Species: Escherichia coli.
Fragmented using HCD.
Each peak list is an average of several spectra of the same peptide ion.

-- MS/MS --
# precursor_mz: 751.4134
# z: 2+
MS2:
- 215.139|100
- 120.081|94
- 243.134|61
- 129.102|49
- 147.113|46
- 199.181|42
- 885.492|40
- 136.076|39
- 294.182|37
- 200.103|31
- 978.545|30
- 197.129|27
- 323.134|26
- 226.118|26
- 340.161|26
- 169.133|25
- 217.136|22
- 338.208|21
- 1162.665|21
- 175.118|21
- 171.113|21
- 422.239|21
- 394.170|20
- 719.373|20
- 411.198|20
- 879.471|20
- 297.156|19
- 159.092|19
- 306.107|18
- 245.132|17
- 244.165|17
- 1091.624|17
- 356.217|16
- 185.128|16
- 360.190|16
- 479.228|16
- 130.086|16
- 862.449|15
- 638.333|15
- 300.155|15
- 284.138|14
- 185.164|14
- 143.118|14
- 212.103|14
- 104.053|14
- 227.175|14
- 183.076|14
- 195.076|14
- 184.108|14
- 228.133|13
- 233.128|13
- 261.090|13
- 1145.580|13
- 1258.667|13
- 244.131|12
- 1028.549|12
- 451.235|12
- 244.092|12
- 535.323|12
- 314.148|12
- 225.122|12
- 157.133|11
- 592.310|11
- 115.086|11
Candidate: NPQALVQLCLGAFK, near certain, 99%
Formula: C68H112N18O18S
Matched intensity: 38%
Protein match: Uncharacterized protein YjjI (yjjI, P37342)
Position in protein: 432-445
Species: Escherichia coli
Labelled peaks: 120.081 [Imm-F]; 129.102 [y(1)-H2O]; 130.086 [y(1)-NH3]; 147.113 [y(1)]; 184.108 [a(2)]; 195.076 [b(2)-NH3]; 212.103 [b(2)]; 294.182 [y(2)]; 297.156 [internal-PQA]; 323.134 [b(3)-NH3]; 340.161 [b(3)]; 394.170 [b(4)-NH3]; 411.198 [b(4)]; 422.239 [y(4)]; 535.323 [y(5)]; 638.333 [y(6)]; 862.449 [y(8)-NH3]; 879.471 [y(8)]; 978.545 [y(9)]; 1091.624 [y(10)]; 1162.665 [y(11)]